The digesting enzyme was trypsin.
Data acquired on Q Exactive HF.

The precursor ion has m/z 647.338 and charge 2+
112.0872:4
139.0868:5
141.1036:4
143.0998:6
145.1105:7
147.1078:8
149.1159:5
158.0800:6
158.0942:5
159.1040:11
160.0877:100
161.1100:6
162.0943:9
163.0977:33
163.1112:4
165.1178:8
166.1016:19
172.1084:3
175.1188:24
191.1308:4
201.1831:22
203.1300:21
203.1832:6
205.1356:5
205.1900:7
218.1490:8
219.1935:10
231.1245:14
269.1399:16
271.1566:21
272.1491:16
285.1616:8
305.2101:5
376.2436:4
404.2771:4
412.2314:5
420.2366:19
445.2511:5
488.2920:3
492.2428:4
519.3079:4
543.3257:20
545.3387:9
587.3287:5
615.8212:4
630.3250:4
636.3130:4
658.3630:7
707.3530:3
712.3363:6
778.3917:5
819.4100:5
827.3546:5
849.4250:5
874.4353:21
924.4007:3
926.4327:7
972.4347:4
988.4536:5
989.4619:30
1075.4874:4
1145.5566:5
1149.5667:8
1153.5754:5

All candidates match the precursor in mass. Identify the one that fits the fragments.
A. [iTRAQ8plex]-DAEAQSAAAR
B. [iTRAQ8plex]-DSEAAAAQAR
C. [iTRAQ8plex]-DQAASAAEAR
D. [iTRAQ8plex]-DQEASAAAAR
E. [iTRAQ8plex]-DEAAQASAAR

[iTRAQ8plex]-DSEAAAAQAR, listed as B. Tally of matched b and y ions: 4 for A, 10 for B, 3 for C, 3 for D and 4 for E.

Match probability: 99%
Peaks accounted for:
175.12 → y1
874.44 → y9
420.24 → b1
658.36 → y7
305.21 → tag ion
445.25 → y4
587.33 → y6
158.09 → y1-NH3
778.39 → b5
849.43 → b6
636.31 → b3
112.09 → immonium R-NH3
707.35 → b4